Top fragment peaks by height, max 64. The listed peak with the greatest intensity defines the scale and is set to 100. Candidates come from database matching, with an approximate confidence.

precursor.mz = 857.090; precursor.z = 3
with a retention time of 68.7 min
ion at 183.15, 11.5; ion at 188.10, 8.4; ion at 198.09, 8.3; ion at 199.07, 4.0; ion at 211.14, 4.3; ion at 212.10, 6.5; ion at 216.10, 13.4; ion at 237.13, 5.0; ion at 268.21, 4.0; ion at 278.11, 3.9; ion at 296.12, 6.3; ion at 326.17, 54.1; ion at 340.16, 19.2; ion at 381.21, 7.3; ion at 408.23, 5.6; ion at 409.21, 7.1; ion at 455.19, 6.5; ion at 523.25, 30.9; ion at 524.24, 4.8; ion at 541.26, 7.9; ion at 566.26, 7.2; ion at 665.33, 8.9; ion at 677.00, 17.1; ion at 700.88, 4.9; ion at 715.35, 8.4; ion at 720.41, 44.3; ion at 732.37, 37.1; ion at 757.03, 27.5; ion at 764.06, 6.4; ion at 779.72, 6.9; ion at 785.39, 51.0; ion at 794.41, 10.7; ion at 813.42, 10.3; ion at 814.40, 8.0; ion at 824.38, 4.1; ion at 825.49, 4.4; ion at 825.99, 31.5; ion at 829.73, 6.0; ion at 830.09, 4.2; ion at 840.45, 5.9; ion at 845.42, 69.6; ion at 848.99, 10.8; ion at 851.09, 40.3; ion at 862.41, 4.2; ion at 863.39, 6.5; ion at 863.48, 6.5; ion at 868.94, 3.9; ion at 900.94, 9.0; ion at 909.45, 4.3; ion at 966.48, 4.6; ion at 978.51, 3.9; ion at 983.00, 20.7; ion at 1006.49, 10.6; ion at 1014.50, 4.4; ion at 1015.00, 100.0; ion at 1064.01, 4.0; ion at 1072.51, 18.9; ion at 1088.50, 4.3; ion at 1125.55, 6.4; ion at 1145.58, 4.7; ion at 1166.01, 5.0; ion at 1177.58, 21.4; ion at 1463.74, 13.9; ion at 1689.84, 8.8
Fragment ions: 268.21 y2 +LK[Label:13C(6)15N(2)], 863.48 y7, 978.51 y8 +D, 1125.55 y9 +M[Oxidation], 1463.74 y12 +PQI, 732.37 y12 2+, 1689.84 y14 +PE, 845.42 y14 2+, 909.45 y15 2+ +Q, 966.48 y16 2+ +N, 1015.00 y17 2+ +P, 1072.51 y18 2+ +D, 1177.58 y20 2+ +PI, 785.39 y20 3+, 814.40 y21 3+ +S, 216.10 b2 +QS, 541.26 b5 +PID, 813.42 y14-CH4SO 2+, 900.94 y15-NH3 2+, 983.00 y17-CH4SO 2+, 1006.49 y17-NH3 2+, 1064.01 y18-NH3 2+, 1145.58 y20-CH4SO 2+, 198.09 b2-H2O, 199.07 b2-NH3, 296.12 b3-NH3, 408.23 b4-H2O, 409.21 b4-NH3, 523.25 b5-H2O, 524.24 b5-NH3, 862.41 b8-H2O, 863.39 b8-NH3, 1088.50 b10-H2O, 188.10 a2, 851.09 precursor-H2O 3+, 183.15 PI-CO internal, 211.14 PI internal, 212.10 PN internal, 326.17 PID internal, 340.16 PNQ internal, 455.19 DPNQ internal, 566.26 PNQPE internal, 665.33 PIDPNQ internal
Proposed sequence: QSPIDPNQPEPQIM[Oxidation]DHTTQQLK[Label:13C(6)15N(2)]
Posterior probability: 99%
Competing matches: none
Modified residues: oxidation on M14 and a heavy SILAC label on K22
Formula: C102[13C]6H173N29[15N]2O39S
Organism: Drosophila melanogaster
Precursor neutral mass: 2568.248 Da

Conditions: Species of origin: Drosophila melanogaster. Conditions of this sample: strain: S2R+; material: cells; silac mix: Hakai knockdown (heavy) vs lacZ control knockdown (light), forward. The digestion used trypsin. Mass spectrometer Q Exactive Plus, fragmentation HCD.